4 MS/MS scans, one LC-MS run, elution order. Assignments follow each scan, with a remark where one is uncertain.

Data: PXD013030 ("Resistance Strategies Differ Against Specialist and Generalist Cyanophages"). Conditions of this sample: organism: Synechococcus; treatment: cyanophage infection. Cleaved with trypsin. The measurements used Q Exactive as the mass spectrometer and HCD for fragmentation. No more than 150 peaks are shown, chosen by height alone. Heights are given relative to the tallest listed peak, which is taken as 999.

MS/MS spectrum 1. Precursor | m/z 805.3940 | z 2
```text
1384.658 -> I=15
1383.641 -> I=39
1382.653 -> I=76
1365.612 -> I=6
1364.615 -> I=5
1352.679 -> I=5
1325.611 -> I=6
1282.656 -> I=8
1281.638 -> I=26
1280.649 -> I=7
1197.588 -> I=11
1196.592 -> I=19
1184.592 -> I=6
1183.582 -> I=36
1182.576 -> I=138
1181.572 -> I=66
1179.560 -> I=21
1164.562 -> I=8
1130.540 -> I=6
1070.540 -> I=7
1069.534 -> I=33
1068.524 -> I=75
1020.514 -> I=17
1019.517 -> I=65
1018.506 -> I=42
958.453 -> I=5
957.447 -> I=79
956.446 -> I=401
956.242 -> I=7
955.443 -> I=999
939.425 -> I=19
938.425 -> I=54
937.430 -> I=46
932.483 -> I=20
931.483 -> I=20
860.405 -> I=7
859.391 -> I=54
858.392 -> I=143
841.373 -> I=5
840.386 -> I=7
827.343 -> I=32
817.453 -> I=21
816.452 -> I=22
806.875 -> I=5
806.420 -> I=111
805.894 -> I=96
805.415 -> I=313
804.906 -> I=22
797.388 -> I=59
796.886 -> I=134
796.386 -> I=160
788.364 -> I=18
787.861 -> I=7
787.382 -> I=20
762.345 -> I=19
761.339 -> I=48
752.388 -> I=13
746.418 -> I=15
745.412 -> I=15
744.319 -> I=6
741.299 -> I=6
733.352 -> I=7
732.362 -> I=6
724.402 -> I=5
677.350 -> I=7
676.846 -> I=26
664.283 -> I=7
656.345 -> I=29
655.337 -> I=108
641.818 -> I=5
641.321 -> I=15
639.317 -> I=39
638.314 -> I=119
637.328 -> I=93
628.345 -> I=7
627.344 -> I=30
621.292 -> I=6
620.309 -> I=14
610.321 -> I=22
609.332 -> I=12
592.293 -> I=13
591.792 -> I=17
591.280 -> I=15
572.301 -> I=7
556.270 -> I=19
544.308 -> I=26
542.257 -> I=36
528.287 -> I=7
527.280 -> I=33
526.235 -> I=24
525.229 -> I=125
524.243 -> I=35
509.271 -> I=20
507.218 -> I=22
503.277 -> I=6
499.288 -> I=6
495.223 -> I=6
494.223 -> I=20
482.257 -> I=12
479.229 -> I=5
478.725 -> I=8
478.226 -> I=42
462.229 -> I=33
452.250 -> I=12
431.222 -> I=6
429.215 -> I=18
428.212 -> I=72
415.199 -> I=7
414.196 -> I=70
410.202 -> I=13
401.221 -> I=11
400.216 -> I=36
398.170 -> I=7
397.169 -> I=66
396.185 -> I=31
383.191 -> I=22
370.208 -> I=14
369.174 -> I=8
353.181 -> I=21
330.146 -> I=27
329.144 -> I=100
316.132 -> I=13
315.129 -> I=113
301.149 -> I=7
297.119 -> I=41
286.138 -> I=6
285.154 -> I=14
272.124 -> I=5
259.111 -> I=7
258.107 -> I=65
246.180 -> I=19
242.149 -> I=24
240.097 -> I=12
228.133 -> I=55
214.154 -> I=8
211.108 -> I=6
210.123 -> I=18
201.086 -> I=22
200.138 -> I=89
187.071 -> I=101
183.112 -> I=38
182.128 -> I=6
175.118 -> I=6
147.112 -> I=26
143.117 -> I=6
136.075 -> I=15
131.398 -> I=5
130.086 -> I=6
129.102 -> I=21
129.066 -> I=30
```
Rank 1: GAEAVYSDAGK[Carboxymethyl]QEVK
Chance of being right: 35%
Fragment ions: 129.066 = b(2), 129.102 = y(1)-18, 130.086 = y(1)-17, 136.075 = immonium Y, 147.112 = y(1), 240.097 = b(3)-18, 246.180 = y(2), 258.107 = b(3), 259.111 = b(3)+i, 272.124 = internal AEA, 301.149 = a(4), 329.144 = b(4), 330.146 = b(4)+i, 400.216 = y(7)-18(2+), 410.202 = b(5)-18, 428.212 = b(5), 429.215 = b(5)+i, 503.277 = y(4), 591.280 = b(6), 591.792 = y(10)(2+), 592.293 = y(10)(2+)+i, 641.321 = y(11)(2+), 641.818 = y(11)(2+)+i, 676.846 = y(12)(2+), 677.350 = y(12)(2+)+i, 732.362 = y(13)-18(2+), 746.418 = y(6), 796.386 = prec-18(2+), 796.886 = prec-18(2+)+i, 797.388 = prec-18(2+)+2i, 1019.517 = y(9), 1020.514 = y(9)+i, 1164.562 = y(10)-18, 1182.576 = y(10), 1183.582 = y(10)+i, 1184.592 = y(10)+2i, 1281.638 = y(11), 1352.679 = y(12), 1364.615 = b(13), 1365.612 = b(13)+i

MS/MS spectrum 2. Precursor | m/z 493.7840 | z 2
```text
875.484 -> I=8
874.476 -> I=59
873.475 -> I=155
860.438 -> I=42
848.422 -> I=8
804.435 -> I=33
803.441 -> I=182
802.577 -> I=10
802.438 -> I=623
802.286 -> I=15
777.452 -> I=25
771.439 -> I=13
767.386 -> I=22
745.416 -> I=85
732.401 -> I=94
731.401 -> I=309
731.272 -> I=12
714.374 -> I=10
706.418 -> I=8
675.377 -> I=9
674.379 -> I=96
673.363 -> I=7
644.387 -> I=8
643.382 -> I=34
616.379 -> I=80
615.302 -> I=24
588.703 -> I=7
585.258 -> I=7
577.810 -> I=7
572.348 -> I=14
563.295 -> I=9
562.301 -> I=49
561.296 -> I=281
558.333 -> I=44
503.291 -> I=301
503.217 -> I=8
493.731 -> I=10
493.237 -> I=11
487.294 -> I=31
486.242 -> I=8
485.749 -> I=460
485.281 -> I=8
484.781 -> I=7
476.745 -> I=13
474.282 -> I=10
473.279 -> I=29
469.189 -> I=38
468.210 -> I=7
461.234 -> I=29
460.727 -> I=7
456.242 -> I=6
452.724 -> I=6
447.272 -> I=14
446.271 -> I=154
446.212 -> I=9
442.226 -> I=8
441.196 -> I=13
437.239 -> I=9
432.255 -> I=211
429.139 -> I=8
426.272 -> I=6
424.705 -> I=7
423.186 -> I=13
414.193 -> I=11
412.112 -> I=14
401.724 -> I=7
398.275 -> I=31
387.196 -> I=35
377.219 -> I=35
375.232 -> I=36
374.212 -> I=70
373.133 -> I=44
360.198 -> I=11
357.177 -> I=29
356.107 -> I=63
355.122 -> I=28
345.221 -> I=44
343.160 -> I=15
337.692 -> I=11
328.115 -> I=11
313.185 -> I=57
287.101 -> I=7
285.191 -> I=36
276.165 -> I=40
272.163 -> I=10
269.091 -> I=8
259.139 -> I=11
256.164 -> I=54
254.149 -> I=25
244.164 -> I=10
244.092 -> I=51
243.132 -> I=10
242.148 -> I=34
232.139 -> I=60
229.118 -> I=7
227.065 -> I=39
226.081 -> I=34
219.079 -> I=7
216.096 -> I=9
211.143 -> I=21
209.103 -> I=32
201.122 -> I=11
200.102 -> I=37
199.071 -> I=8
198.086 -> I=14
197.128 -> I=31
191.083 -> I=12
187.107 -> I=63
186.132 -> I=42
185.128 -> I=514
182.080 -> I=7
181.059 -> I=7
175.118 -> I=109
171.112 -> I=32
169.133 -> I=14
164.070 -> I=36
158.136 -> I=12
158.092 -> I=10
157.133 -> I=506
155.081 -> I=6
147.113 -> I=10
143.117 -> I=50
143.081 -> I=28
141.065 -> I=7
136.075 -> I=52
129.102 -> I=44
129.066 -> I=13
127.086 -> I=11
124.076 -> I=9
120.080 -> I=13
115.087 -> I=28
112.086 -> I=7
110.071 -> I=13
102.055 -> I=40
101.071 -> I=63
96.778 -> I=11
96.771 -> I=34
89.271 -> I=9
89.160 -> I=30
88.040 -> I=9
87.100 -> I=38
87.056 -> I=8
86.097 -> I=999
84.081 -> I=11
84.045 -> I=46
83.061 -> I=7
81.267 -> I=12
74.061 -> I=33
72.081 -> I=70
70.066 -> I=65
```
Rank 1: no peptide assigned

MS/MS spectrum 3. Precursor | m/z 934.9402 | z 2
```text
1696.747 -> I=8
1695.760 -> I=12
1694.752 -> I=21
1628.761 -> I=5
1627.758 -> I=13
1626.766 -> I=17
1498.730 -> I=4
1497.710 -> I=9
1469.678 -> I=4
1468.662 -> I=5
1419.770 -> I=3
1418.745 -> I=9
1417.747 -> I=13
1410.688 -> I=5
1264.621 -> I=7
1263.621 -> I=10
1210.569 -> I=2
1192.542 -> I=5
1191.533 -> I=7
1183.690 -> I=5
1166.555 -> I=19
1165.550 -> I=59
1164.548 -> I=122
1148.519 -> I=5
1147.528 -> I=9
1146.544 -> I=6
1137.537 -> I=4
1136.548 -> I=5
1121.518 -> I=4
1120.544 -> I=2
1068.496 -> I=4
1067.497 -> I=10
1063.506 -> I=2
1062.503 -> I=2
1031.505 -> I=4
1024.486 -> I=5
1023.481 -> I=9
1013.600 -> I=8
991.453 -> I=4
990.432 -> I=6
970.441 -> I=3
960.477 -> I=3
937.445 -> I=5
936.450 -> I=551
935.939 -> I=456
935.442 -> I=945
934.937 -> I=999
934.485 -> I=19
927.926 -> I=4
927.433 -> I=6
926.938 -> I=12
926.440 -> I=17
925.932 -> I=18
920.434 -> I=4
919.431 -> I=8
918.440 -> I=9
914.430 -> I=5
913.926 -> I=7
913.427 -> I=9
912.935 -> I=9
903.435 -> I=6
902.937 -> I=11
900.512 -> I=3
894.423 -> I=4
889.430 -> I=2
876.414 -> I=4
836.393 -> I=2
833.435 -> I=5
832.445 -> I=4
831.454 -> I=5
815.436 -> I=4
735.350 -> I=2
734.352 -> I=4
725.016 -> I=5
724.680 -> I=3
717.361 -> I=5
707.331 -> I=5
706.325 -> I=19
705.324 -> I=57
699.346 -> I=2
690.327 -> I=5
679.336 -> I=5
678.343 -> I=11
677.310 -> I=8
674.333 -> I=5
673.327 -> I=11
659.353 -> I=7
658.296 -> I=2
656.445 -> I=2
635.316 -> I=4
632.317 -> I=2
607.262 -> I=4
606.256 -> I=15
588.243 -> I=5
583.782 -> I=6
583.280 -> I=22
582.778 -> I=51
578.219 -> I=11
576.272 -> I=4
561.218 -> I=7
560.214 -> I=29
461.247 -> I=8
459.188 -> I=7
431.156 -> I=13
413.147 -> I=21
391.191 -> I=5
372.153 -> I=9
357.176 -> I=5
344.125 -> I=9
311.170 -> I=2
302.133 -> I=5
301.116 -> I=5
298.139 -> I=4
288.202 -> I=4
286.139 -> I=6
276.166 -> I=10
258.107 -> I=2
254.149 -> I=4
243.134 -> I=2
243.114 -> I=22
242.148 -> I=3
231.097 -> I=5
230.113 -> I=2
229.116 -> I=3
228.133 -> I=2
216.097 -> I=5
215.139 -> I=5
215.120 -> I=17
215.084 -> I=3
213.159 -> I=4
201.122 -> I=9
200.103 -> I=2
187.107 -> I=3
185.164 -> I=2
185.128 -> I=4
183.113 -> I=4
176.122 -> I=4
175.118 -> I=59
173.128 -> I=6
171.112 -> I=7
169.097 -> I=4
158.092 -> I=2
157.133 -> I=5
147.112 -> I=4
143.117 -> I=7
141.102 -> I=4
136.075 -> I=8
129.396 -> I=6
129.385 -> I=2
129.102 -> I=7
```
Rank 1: no reliable match

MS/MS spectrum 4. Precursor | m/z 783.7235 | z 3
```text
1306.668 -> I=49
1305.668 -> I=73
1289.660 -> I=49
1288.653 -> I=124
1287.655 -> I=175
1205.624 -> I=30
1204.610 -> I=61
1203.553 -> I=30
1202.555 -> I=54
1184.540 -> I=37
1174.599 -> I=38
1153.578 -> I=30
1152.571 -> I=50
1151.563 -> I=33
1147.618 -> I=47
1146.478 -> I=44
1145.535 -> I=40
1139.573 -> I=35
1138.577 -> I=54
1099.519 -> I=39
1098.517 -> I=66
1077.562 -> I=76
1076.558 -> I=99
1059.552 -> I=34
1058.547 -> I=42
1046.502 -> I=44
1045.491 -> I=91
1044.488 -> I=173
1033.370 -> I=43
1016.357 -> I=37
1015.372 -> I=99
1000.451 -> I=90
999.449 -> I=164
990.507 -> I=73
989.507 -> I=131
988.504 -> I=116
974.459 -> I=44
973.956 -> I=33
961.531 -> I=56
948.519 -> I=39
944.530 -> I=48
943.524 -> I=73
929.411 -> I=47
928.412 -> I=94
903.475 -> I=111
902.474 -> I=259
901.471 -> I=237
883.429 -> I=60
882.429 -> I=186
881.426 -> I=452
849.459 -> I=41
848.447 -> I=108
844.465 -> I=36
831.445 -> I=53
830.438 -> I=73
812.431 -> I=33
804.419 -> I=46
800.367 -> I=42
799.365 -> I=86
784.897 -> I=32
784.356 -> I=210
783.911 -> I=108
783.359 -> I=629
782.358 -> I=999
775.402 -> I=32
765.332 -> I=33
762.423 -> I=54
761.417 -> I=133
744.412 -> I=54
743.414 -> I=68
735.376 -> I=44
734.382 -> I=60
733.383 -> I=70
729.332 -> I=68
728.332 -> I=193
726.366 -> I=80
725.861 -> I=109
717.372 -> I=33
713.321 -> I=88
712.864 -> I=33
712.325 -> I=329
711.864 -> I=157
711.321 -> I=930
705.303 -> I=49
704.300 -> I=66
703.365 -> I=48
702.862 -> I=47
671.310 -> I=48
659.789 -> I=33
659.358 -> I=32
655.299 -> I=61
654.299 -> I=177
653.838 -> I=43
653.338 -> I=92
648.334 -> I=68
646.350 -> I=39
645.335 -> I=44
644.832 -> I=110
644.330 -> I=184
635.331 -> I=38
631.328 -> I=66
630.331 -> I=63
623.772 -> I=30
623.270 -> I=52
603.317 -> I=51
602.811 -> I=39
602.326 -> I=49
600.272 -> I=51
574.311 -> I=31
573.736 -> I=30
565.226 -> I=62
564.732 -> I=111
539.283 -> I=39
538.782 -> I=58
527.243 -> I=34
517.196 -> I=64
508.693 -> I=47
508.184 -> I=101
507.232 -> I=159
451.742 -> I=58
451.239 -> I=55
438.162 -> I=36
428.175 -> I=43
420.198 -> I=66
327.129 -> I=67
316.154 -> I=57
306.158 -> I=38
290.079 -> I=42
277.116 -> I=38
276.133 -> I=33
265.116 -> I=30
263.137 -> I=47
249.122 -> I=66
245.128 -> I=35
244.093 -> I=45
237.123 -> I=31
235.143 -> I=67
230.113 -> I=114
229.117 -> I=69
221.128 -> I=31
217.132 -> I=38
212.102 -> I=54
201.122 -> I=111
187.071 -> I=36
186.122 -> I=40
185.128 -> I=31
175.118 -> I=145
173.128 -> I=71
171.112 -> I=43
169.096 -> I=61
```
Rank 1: EVYK[Carbamidomethyl]ALSIDAGTYVAGFSNMR
Chance of being right: 65%
Fragment ions: 171.112 = internal VA, 175.118 = y(1), 185.128 = internal AL, 187.071 = internal DA, 201.122 = a(2), 212.102 = internal AGT-18, 229.117 = b(2), 230.113 = internal AGT, 235.143 = internal VY-28, 237.123 = internal TY-28, 244.093 = internal DAG, 263.137 = internal VY, 265.116 = internal TY, 276.133 = internal AGF, 306.158 = y(2), 316.154 = b(5)-17(2+), 420.198 = y(3), 507.232 = y(4), 538.782 = b(9)(2+), 539.283 = b(9)(2+)+i, 602.811 = b(11)(2+), 603.317 = b(11)(2+)+i, 644.330 = b(12)-18(2+), 644.832 = b(12)-18(2+)+i, 645.335 = b(12)-18(2+)+2i, 648.334 = b(5), 653.338 = b(12)(2+), 653.838 = b(12)(2+)+i, 654.299 = y(5), 655.299 = y(5)+i, 711.321 = y(6), 712.325 = y(6)+i, 725.861 = b(13)-18(2+), 726.366 = b(13)-18(2+)+i, 761.417 = b(6), 762.423 = b(6)+i, 765.332 = y(7)-17, 775.402 = b(14)-18(2+), 830.438 = b(7)-18, 831.445 = b(7)-18+i, 848.447 = b(7), 881.426 = y(8), 882.429 = y(8)+i, 883.429 = y(8)+2i, 943.524 = b(8)-18, 944.530 = b(8)-18+i, 961.531 = b(8), 1044.488 = y(9), 1045.491 = y(9)+i, 1046.502 = y(9)+2i, 1058.547 = b(9)-18, 1059.552 = b(9)-18+i, 1076.558 = b(9), 1077.562 = b(9)+i, 1145.535 = y(10), 1184.540 = y(11)-18, 1202.555 = y(11), 1203.553 = y(11)+i, 1204.610 = b(11), 1205.624 = b(11)+i, 1287.655 = b(12)-18, 1288.653 = b(12)-18+i, 1289.660 = b(12)-18+2i, 1305.668 = b(12), 1306.668 = b(12)+i